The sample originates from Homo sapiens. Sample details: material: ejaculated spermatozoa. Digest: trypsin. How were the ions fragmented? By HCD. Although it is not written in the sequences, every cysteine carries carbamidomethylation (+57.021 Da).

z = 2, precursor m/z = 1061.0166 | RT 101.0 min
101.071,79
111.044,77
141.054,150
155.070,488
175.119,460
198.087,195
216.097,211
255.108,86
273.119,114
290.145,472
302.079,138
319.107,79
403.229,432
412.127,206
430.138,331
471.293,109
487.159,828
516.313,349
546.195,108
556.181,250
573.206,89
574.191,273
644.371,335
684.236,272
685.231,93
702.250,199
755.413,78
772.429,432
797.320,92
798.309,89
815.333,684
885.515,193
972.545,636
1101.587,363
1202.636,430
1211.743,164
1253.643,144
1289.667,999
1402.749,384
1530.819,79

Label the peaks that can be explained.
175.119  y1 +R
290.145  y2 +D
403.229  y3 +L
516.313  y4 +L
644.371  y5 +Q
772.429  y6 +Q
885.515  y7 +L
972.545  y8 +S
1101.587  y9 +E
1202.636  y10 +T
1289.667  y11 +S
1402.749  y12 +L
1530.819  y13 +Q
319.107  b3 +CAS
273.119  y2-NH3
430.138  b4-NH3
487.159  b5-NH3
573.206  b6-H2O
574.191  b6-NH3
702.250  b7-NH3
815.333  b8-NH3
198.087  internal SQ-H2O
216.097  internal SQ
101.071  immonium Q

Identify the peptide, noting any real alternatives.
1. CASQGSQLSTESLQQLLDR (confidence 99%)

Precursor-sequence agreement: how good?
Since the calculated m/z is 1061.0157, the error works out to +0.9 ppm.

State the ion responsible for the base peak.
At m/z 1289.667 the ion is y11, which denotes the last 11 residues (STESLQQLLDR), charge 1+.

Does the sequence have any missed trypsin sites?
None were missed.